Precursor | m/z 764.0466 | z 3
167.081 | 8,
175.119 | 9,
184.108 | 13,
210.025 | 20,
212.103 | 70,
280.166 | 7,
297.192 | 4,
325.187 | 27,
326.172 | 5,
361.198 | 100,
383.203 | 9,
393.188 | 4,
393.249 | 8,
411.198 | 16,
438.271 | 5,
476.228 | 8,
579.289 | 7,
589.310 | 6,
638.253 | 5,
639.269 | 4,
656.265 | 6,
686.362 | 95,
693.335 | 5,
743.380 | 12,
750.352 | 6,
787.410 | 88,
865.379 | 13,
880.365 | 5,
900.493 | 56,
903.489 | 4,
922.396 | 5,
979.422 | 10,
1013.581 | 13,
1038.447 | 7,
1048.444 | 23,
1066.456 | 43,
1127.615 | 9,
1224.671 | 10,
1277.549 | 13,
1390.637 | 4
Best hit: VSSHPAGGGN(+0.98)GGSPNLLTPLDWR
Conf.: 0.99
Runners-up: none
Formula: C99H152N30O33; Theoretical neutral mass: 2289.1138 Da; Error: +1.8 ppm; Matched intensity: 88%; Bond coverage: 17 of 22; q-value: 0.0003; Protein match: Ribosomal protein L2, putative (LtaPh_0802700, A0A640KEJ0); Location: 358-380
What each peak is: 175.119 [y_1], 361.198 [y_2], 476.228 [y_3], 589.310 [y_4], 686.362 [y_5], 787.410 [y_6], 900.493 [y_7], 1013.581 [y_8], 1127.615 [y_9], 1224.671 [y_10], 411.198 [b_4], 579.289 [b_6], 693.335 [b_8], 750.352 [b_9], 865.379 [b_10], 922.396 [b_11], 979.422 [b_12], 1066.456 [b_13], 1277.549 [b_15], 1390.637 [b_16], 393.188 [b_4-H2O], 1048.444 [b_13-H2O], 383.203 [a_4], 184.108 [int. PN-CO], 212.103 [int. PN], 325.187 [int. PNL], 326.172 [int. PLD], 438.271 [int. PNLL]

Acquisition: The study's record names Leishmania tarentolae and Trypanosoma cruzi cruzi. The enzyme used for digestion was trypsin. Instrument of acquisition: Q Exactive.